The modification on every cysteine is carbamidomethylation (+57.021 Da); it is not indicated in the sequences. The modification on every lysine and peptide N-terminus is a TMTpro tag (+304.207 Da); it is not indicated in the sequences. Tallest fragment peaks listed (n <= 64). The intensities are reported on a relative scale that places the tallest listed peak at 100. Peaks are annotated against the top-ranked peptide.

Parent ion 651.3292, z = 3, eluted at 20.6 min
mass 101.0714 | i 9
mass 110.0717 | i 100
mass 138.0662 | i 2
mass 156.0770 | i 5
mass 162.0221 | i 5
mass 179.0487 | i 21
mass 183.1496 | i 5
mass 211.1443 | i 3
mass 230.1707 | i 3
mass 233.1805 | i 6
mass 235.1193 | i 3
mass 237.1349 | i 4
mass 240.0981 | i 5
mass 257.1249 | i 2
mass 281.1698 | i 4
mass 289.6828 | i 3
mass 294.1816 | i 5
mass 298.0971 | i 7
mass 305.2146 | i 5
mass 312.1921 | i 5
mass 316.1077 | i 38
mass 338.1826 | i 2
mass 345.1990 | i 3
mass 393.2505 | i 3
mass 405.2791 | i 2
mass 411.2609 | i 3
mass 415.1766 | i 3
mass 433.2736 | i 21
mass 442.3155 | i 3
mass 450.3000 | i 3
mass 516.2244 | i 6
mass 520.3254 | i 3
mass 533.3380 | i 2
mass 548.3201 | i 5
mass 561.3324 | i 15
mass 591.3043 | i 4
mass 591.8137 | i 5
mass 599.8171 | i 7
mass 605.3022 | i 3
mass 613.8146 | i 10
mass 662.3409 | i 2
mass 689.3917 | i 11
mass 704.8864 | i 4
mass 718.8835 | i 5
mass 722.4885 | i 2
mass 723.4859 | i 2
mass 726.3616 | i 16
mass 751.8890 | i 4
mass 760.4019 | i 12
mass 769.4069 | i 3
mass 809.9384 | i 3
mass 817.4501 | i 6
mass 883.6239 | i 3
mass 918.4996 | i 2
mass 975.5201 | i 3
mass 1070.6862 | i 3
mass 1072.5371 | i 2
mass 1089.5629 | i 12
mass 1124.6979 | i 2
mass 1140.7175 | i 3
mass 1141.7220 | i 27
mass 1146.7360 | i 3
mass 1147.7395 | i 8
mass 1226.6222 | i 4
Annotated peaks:
y1 +C	179.0487
y2 +H	316.1077
y3 +V	415.1766
y4 +T	516.2244
y6 +PI	726.3616
b1 +Q	433.2736
b2 +Q	561.3324
b3 +Q	689.3917
b4 +Q	817.4501
b5 +T	918.4996
b6 +G	975.5201
b7 +N	1089.5629
b8 +H	1226.6222
b8²⁺	613.8146
b9²⁺ +P	662.3409
b10²⁺ +I	718.8835
b11²⁺ +T	769.4069
y2-H2O	298.0971
b7-NH3	1072.5371
b8-NH3²⁺	605.3022
b11-H2O²⁺	760.4019
b12-H2O²⁺	809.9384
a1	405.2791
a2	533.3380
internal PI-CO	183.1496
internal PI	211.1443
internal HP	235.1193
internal VH	237.1349
internal QQ	257.1249
internal PIT-H2O	294.1816
internal PIT	312.1921
internal TVH	338.1826
internal PITV	411.2609
internal PITVH	548.3201
imm(Q)	101.0714
imm(H)	110.0717
tag ion	305.2146
Possible identities:
- QQQQTGNHPITVHC (prob. 99%)
Mods: only the fixed ones | Theoretical neutral mass: 1950.9655 Da | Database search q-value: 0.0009 | From protein: Receptor-type tyrosine-protein phosphatase epsilon (PTPRE, P23469) | Residues: 617-630 | Observed mass: 1950.966 Da | Specificity: one end was not made by the enzyme | Residues the ladder does not order: none

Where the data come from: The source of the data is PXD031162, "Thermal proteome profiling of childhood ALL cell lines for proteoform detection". Origin (species): Homo sapiens. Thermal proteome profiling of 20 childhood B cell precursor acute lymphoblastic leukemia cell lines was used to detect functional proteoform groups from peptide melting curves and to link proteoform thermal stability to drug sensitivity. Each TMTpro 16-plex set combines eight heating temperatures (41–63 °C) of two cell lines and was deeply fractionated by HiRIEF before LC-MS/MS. Recorded for this sample: material: cells; health: childhood B cell precursor acute lymphoblastic leukemia; extract: soluble protein after heat treatment; fraction: 55. Digestion was done with trypsin. Instrument: Q Exactive HF; fragmentation: HCD.